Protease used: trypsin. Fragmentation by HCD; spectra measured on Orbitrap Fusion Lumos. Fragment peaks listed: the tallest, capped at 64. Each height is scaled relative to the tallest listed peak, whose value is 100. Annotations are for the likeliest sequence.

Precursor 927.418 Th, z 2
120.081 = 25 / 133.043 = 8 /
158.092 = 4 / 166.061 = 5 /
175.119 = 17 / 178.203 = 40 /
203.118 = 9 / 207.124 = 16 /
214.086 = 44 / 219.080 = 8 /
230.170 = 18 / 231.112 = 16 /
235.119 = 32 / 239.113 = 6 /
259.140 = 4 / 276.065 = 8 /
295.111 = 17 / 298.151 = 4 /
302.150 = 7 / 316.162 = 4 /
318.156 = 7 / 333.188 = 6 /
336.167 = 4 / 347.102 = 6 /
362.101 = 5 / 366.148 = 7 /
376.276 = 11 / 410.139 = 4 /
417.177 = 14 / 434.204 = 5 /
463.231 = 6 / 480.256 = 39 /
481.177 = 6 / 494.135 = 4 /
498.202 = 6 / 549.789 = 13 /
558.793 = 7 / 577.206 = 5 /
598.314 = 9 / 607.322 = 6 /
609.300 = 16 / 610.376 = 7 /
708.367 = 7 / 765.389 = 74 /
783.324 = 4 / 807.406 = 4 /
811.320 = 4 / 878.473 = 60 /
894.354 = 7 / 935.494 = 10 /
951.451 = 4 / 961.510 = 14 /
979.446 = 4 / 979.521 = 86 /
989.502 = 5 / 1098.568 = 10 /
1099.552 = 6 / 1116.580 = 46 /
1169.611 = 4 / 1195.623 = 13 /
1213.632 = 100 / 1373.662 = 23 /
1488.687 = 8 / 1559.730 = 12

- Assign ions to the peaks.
    175.119 y1
  333.188 y3
  480.256 y4
  609.300 y5
  708.367 y6
  765.389 y7
  878.473 y8
  979.521 y9
  1116.580 y10
  558.793 y10 2+
  1213.632 y11
  607.322 y11 2+
  1373.662 y12
  1488.687 y13
  1559.730 y14
  295.111 b2
  366.148 b3
  481.177 b4
  158.092 y1-NH3
  259.140 y2-NH3
  316.162 y3-NH3
  463.231 y4-NH3
  961.510 y9-H2O
  1098.568 y10-H2O
  1099.552 y10-NH3
  549.789 y10-H2O 2+
  1195.623 y11-H2O
  598.314 y11-H2O 2+
  231.112 b2-CH4SO
  302.150 b3-CH4SO
  417.177 b4-CH4SO
  577.206 b5-CH4SO
  811.320 b7-CH4SO
  207.124 int(PH-CO)
  219.080 int(M(+15.99)A)
  235.119 int(PH)
  239.113 int(HT)
  276.065 int(DC(+57.02))
  318.156 int(PHT-H2O)
  336.167 int(PHT)
  347.102 int(ADC(+57.02))
  494.135 int(M(+15.99)ADC(+57.02))
  120.081 imm(F)
  133.043 imm(C(cam))

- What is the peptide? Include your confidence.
  FM(+15.99)ADC(+57.02)PHTIGVEFGTR, 99%